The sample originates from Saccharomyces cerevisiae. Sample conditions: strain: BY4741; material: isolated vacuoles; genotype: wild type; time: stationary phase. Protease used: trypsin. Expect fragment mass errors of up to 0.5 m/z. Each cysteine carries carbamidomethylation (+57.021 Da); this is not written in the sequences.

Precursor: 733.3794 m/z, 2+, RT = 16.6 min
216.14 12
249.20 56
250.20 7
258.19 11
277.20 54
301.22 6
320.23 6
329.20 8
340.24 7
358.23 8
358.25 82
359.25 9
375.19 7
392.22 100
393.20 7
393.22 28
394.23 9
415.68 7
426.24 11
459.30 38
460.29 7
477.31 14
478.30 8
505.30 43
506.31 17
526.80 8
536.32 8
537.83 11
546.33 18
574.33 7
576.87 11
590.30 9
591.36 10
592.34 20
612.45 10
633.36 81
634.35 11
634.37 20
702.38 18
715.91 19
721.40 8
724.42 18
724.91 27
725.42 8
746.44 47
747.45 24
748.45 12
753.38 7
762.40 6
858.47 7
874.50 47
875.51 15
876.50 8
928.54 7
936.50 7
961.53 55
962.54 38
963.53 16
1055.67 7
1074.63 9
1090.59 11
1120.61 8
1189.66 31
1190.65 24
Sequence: YIDLSQLSSTPNK
Probability correct: 0.99
Share of listed intensity explained: 73%
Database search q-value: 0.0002
Protein: Mannose 6-phosphate receptor-like protein 1 (MRL1, Q06815)
Position in protein: 73-85
Taxon: Saccharomyces cerevisiae
Observed mass: 1464.744 Da
Cleavage: one end was not made by the enzyme
Order taken from the database: Y1-I2, P11-K13
Assigned peaks:
216.14 12 ?
249.20 56 a2
250.20 7 ?
258.19 11 ?
277.20 54 b2
301.22 6 ?
320.23 6 ?
329.20 8 ?
340.24 7 y3-H2O
358.23 8 ?
358.25 82 y3
359.25 9 y3 M+1
375.19 7 b3-NH3
392.22 100 b3
393.20 7 b3 M+1
393.22 28 ?
394.23 9 ?
415.68 7 ?
426.24 11 ?
459.30 38 y4
460.29 7 y4 M+1
477.31 14 a4
478.30 8 ?
505.30 43 b4
506.31 17 b4 M+1
526.80 8 ?
536.32 8 ?
537.83 11 y10++
546.33 18 y5
574.33 7 b5-H2O
576.87 11 ?
590.30 9 ?
591.36 10 ?
592.34 20 b5
612.45 10 ?
633.36 81 y6
634.35 11 y6 M+1
634.37 20 ?
702.38 18 b6-H2O
715.91 19 ?
721.40 8 ?
724.42 18 prec-H2O++
724.91 27 ?
725.42 8 ?
746.44 47 y7
747.45 24 y7 M+1
748.45 12 ?
753.38 7 ?
762.40 6 ?
858.47 7 ?
874.50 47 y8
875.51 15 y8 M+1
876.50 8 ?
928.54 7 ?
936.50 7 ?
961.53 55 y9
962.54 38 y9 M+1
963.53 16 ?
1055.67 7 ?
1074.63 9 y10
1090.59 11 b10-H2O
1120.61 8 ?
1189.66 31 y11
1190.65 24 y11 M+1